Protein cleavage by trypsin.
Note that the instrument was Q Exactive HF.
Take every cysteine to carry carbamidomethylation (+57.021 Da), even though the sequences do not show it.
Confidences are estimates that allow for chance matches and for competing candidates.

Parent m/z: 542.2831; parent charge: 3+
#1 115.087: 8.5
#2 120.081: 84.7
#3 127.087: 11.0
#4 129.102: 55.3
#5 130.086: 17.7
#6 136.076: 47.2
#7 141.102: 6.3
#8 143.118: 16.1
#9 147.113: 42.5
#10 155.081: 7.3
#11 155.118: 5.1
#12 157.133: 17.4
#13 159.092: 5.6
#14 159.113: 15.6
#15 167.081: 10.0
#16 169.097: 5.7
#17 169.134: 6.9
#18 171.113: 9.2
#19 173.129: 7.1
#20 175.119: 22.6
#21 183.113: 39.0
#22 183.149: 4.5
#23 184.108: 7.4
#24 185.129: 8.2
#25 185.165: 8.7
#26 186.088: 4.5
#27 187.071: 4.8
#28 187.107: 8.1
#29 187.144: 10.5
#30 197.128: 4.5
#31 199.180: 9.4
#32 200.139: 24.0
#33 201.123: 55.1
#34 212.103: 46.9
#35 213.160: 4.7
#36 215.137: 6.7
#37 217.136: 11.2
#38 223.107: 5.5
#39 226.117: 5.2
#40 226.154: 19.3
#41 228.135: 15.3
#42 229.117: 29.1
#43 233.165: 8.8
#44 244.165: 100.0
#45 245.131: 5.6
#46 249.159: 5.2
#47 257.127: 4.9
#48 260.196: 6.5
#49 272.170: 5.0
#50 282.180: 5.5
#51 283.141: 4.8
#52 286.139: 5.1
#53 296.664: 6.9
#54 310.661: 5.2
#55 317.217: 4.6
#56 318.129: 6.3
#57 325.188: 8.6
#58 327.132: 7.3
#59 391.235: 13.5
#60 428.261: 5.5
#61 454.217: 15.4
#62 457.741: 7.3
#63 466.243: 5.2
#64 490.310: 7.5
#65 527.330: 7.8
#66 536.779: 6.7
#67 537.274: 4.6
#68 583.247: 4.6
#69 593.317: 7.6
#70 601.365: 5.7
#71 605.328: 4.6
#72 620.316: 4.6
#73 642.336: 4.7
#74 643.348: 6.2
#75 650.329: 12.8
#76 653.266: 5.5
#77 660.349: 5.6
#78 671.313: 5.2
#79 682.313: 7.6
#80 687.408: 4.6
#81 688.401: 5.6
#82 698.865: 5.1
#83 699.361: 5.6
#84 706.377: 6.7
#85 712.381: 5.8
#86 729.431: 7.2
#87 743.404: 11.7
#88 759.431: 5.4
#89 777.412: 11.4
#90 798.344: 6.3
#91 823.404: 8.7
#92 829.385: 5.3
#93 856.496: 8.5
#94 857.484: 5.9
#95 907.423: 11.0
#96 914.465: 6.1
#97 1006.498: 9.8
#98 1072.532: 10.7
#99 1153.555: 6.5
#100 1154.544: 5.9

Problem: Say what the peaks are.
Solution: y1 +K (147.113); y2 +P (244.165); y3 +F (391.235); y4 +V (490.310); y5 +D (605.328); y6 +T (706.377); y7 +A (777.412); y8 +H (914.465); y8²⁺ (457.741); y10 +GT (1072.532); y10²⁺ (536.779); y11²⁺ +I (593.317); y12²⁺ +N (650.329); y13²⁺ +P (698.865); y13³⁺ (466.243); b2 +LD (229.117); y1-H2O (129.102); y1-NH3 (130.086); y2-H2O (226.154); a2 (201.123); internal PNI (325.188); internal DPN (327.132); internal PNIGTH (620.316); imm(F) (120.081); y13²⁺ isotope (699.361)

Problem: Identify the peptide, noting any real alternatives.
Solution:
1) LDPNIGTHATDVFPK - secure